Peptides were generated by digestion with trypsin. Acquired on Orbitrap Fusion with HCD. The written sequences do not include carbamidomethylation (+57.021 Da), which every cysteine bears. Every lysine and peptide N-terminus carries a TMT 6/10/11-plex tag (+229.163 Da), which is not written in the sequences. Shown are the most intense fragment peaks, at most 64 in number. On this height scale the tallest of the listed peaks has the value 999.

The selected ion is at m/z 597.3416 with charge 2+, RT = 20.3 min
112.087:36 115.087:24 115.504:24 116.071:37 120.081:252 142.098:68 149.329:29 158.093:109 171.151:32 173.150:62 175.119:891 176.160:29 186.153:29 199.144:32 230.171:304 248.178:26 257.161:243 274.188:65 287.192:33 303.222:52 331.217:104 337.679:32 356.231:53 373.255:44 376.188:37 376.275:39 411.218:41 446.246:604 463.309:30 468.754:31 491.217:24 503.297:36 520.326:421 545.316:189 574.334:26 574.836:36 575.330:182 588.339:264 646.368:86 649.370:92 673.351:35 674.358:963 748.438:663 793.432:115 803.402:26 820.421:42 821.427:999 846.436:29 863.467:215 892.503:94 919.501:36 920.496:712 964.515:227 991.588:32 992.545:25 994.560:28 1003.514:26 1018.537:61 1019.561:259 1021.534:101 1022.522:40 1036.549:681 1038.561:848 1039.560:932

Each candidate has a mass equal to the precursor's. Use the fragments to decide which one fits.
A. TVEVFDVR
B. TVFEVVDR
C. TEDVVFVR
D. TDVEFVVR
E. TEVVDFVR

Option D. The counts of b and y ions that match are 6 for A, 4 for B, 8 for C, 14 for D and 6 for E.

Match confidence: very high
Identified fragments:
| m/z | ion |
|---|---|
| 175.119 | y1 |
| 274.188 | y2 |
| 373.255 | y3 |
| 520.326 | y4 |
| 649.370 | y5 |
| 748.438 | y6 |
| 863.467 | y7 |
| 331.217 | b1 |
| 446.246 | b2 |
| 545.316 | b3 |
| 674.358 | b4 |
| 821.427 | b5 |
| 920.496 | b6 |
| 1019.561 | b7 |
| 158.093 | y1-NH3 |
| 257.161 | y2-NH3 |
| 356.231 | y3-NH3 |
| 503.297 | y4-NH3 |
| 846.436 | y7-NH3 |
| 303.222 | a1 |
| 646.368 | a4 |
| 793.432 | a5 |
| 892.503 | a6 |
| 588.339 | prec-H2O²⁺ |
| 171.151 | internal VV-CO |
| 199.144 | internal VV |
| 376.188 | internal VEF |
| 491.217 | internal DVEF |
| 112.087 | Imm-R-NH3 |
| 120.081 | Imm-F |
| 230.171 | intact tag |